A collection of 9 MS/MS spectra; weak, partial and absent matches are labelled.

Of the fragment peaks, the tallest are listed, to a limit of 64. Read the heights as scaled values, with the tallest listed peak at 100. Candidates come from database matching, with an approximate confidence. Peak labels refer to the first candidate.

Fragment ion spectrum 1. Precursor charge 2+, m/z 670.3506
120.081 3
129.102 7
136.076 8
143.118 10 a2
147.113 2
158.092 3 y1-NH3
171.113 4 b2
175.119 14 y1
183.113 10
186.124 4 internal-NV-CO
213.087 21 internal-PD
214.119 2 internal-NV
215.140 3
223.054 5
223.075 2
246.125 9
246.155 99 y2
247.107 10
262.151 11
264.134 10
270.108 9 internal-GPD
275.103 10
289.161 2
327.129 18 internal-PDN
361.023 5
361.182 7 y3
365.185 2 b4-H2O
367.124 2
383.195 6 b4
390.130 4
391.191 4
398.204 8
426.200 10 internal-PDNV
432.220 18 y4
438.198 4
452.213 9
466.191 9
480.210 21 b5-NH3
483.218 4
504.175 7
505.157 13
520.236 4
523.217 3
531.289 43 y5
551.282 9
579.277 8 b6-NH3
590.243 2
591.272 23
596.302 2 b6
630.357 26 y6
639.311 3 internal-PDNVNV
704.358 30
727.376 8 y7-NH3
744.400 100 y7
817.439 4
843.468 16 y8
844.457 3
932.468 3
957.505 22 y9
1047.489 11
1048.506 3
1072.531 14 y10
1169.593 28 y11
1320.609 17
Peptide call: LGPDNVNVVADAR
Probability correct: 99%
Chemical formula: C56H94N18O20; Calculated mass: 1338.6892 Da; Neutral mass: 1338.687 Da

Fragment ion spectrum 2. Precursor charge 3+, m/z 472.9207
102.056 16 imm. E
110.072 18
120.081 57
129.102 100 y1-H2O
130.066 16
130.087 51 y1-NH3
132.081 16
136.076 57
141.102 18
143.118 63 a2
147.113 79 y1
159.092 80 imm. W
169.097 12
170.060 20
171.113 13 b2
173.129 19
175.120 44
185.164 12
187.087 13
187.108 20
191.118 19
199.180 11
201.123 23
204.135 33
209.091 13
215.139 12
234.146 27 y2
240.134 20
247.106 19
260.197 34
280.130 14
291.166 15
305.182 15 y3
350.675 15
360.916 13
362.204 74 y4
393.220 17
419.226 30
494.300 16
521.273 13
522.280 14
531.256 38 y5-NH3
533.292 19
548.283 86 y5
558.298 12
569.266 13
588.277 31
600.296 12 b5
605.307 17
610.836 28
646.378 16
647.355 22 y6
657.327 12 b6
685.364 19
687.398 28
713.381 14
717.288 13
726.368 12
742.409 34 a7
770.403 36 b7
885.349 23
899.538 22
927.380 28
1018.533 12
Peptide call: GIEK[Carbamidomethyl]DGLVWGASK
Probability correct: 25%
Could also be: GIE[Carbamidomethyl]KDGLVWGASK, probability 15%; [Carbamidomethyl]-GIEKDGLVWGASK, probability 15%; GIEKD[Carbamidomethyl]GLVWGASK, probability 10%
These differ only in where the modification sits.
Neutral mass: 1415.740 Da

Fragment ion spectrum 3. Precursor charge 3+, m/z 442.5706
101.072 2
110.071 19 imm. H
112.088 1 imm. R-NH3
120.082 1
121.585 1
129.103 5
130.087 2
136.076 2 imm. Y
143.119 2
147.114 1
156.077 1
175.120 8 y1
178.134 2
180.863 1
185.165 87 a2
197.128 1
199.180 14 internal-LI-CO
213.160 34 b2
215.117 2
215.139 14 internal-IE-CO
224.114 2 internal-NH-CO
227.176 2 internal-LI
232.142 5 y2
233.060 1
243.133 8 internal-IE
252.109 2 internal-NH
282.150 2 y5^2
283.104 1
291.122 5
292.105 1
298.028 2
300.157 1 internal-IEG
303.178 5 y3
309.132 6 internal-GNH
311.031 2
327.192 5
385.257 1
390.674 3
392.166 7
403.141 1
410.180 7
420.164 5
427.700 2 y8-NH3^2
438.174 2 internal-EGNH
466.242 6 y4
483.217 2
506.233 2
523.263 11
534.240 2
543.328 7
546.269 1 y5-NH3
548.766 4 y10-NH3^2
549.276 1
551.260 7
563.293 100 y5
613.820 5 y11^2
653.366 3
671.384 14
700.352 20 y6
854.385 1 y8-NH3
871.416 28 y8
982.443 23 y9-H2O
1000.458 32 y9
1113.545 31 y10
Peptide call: VLIEGNHPYAGR
Probability correct: 99%
Chemical formula: C59H92N18O17; Calculated mass: 1324.6888 Da; Source protein: Large ribosomal subunit protein eL14 domain-containing protein (BJF96_g8771, A0A2J8E1S0); Neutral mass: 1324.690 Da

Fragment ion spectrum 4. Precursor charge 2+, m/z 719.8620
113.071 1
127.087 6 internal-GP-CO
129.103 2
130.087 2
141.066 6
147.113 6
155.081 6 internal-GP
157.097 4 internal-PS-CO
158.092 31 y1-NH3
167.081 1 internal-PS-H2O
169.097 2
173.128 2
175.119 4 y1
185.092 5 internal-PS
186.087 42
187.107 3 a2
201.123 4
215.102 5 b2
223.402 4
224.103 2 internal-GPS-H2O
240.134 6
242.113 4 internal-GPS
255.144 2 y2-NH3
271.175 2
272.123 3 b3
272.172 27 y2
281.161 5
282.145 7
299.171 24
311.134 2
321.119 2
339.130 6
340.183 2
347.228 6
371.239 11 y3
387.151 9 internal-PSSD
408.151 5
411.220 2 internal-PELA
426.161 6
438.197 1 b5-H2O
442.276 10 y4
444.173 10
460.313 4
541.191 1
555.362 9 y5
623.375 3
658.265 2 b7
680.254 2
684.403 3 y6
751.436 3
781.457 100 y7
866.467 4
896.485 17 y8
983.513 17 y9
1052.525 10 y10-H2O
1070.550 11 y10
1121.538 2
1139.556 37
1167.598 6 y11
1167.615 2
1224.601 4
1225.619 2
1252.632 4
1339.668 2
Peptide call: VDGPSSDPELAVPR
Probability correct: 99%
Chemical formula: C61H99N17O23; Calculated mass: 1437.7100 Da; Source protein: Large ribosomal subunit protein eL14 domain-containing protein (BJF96_g8771, A0A2J8E1S0); Neutral mass: 1437.709 Da

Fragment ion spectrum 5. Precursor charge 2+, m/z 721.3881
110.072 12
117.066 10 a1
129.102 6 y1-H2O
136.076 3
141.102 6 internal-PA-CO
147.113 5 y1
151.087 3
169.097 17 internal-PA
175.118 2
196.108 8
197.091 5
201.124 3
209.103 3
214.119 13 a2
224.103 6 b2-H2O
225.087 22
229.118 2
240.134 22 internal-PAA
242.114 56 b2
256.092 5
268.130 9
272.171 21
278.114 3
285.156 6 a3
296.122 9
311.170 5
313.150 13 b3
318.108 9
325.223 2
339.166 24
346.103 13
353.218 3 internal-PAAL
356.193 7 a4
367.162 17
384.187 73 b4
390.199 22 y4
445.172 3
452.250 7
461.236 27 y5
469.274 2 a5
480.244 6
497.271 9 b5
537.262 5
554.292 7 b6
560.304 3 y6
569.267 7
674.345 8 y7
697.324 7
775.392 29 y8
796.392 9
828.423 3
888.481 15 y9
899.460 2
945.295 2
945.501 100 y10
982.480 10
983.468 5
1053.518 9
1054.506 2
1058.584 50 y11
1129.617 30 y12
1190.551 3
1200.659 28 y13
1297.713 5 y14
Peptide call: [Carbamidomethyl]-SPAALGLTNVAGGEK
Probability correct: 75%
Neutral mass: 1440.762 Da

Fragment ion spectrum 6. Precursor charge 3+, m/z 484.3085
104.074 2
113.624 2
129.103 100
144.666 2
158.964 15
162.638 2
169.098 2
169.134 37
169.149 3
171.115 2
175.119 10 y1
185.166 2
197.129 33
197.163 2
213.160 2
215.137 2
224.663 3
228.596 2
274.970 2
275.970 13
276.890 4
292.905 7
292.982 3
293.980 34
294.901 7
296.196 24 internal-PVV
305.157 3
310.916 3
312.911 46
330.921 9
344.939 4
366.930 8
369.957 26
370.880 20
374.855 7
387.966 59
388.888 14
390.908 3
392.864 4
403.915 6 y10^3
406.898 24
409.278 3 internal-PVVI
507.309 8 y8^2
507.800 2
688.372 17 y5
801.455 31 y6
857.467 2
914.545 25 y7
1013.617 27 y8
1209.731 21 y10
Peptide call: IKPVVIINK[Carbamidomethyl]VDR
Probability correct: 50%
Could also be: IKPVVIINKVD[Carbamidomethyl]R, probability 20%
These differ only in where the modification sits.
Neutral mass: 1449.904 Da

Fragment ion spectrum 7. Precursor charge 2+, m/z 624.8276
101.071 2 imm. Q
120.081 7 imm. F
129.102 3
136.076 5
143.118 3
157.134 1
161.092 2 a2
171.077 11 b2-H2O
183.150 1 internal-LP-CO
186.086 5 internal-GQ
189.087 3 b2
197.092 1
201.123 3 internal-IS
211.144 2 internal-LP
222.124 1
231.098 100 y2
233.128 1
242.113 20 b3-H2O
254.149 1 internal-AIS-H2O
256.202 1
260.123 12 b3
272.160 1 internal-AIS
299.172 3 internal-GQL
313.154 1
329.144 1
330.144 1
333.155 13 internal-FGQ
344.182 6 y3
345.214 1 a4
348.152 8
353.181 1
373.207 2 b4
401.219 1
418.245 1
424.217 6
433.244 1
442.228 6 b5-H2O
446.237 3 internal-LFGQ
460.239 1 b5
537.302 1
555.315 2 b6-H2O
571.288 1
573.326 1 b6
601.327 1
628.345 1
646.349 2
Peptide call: STAISLFGQLPD
Probability correct: 99%
Chemical formula: C56H89N13O19; Calculated mass: 1247.6398 Da; Source protein: Elongation factor 2 (BJF96_g2398, A0A2J8CTE7); Neutral mass: 1247.641 Da

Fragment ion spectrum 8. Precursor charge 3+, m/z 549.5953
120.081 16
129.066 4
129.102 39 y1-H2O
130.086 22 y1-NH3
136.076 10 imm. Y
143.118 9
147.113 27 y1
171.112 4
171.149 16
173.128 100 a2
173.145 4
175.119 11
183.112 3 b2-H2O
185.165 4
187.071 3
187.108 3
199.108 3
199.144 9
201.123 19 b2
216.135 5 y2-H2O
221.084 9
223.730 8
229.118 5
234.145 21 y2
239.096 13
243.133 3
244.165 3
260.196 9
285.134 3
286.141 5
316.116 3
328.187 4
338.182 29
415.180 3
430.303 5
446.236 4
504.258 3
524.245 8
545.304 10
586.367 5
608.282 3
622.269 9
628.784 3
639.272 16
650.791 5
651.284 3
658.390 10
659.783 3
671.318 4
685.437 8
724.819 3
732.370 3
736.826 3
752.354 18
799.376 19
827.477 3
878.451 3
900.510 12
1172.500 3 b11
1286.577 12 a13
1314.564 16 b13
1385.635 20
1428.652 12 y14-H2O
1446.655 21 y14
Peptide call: SIEQGAANTVYAAVSK with a calcium ion in place of two protons (+37.947 Da); the site is not settled
Probability correct: 40%
Neutral mass: 1645.764 Da

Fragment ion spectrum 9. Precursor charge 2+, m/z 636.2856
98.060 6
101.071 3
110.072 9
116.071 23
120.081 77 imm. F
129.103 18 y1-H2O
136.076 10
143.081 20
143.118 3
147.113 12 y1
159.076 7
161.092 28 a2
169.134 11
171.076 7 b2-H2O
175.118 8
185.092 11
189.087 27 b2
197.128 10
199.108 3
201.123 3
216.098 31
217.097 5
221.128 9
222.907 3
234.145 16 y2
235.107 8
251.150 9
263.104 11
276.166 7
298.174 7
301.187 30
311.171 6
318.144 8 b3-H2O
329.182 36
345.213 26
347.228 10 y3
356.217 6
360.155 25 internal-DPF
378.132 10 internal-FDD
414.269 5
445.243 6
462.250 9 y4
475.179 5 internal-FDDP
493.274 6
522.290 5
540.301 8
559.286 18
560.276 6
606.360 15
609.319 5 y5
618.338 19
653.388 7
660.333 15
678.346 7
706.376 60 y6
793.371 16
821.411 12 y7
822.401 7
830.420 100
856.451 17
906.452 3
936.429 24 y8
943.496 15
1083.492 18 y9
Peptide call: STFDDPFDISK
Probability correct: 90%
Chemical formula: C57H82N12O21; Calculated mass: 1270.5717 Da; Neutral mass: 1270.557 Da

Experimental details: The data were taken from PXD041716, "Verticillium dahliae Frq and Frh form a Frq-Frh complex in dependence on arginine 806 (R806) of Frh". The sample was taken from Verticillium dahliae JR2. Proteolysis was carried out with trypsin. Mass spectrometer used: Q Exactive HF. Processing: isotope clusters collapsed and converted to charge 1; other peaks left as measured.